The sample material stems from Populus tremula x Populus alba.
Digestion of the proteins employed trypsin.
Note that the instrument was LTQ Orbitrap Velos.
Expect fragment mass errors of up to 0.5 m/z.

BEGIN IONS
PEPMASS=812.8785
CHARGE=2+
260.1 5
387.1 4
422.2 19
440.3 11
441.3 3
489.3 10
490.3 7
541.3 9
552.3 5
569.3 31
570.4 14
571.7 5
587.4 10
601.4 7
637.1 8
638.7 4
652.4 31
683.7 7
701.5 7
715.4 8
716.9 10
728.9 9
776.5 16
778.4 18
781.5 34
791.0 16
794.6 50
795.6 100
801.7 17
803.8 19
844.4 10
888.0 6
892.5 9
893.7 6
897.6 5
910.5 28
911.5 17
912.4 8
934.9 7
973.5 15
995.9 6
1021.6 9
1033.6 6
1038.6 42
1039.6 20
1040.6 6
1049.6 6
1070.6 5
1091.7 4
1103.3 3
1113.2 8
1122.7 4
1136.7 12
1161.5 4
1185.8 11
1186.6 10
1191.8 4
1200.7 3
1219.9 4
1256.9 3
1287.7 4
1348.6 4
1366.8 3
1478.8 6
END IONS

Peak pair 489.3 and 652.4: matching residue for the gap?
Measured gap 163.1 versus residue mass 163.1: a match to tyrosine (Y).

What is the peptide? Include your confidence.
1) (-17.03)-QLNTFQEEYNDLK: confident, 99%

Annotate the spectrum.
422.2 is b4-18 | 440.3 is b4 | 441.3 is b4 isotope | 489.3 is y4 | 569.3 is b5-18 | 587.4 is b5 | 652.4 is y5 | 715.4 is b6 | 781.5 is y6 | 803.8 is precursor-18^2+ | 844.4 is b7 | 892.5 is y7-18 | 910.5 is y7 | 911.5 is y7 isotope | 973.5 is b8 | 1021.6 is y8-17 | 1038.6 is y8 | 1039.6 is y8 isotope | 1136.7 is b9 | 1185.8 is y9 | 1186.6 is y9 isotope | 1348.6 is b11-17 | 1478.8 is b12

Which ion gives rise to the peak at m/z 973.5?
Identity of m/z 973.5: b8 - the first 8 residues (QLNTFQEE), charge 1+.

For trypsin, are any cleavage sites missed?
No missed sites.

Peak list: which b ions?
b4, b5, b6, b7, b8, b9 and b12.